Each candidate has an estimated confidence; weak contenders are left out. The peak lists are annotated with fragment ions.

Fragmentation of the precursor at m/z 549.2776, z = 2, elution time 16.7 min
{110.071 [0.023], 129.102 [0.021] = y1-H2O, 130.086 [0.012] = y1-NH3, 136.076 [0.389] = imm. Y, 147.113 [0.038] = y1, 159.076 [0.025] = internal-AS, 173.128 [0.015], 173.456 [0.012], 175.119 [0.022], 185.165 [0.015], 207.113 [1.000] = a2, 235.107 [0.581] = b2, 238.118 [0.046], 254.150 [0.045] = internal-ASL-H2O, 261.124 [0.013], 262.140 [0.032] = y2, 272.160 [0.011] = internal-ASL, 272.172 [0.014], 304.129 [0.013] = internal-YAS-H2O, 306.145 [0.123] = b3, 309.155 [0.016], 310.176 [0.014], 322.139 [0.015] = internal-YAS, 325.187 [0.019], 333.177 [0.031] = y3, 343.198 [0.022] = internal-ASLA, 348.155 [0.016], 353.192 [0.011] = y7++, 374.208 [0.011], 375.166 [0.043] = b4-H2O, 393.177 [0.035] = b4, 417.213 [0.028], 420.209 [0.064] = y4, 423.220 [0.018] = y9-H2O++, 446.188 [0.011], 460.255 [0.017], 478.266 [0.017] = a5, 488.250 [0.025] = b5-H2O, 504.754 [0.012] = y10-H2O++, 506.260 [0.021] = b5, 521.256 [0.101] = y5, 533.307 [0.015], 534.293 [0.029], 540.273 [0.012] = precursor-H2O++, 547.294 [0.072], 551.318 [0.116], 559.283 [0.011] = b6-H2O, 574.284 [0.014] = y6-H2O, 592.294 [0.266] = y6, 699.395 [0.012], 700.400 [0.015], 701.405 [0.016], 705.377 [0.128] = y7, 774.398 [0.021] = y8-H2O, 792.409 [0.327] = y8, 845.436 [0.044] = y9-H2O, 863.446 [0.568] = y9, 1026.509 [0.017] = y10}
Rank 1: AYASLATSADK
Chance of being right: 0.99
Close rivals: none found
PTMs: none
Elemental formula: C47H76N12O18
Error: +0.5 ppm
Matched intensity: 88%
Bond coverage: 10 of 10
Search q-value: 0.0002

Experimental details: The biological material was derived from Escherichia coli. E. coli grown in M9 with 12C/13C glucose mixes; TCA-acetone protein extraction, FASP trypsin digestion; UltiMate 3000 nanoLC with Orbitrap Fusion Tribrid, data-dependent acquisition. Sample conditions: material: cells; medium: M9 minimal medium with glucose; extract: TCA-acetone protein extract, FASP tryptic digest; treatment: 13C-glucose labelling; dose: 5% 13C atom abundance. Protease used: trypsin. Fragment spectra were generated by HCD and measured on Orbitrap Fusion.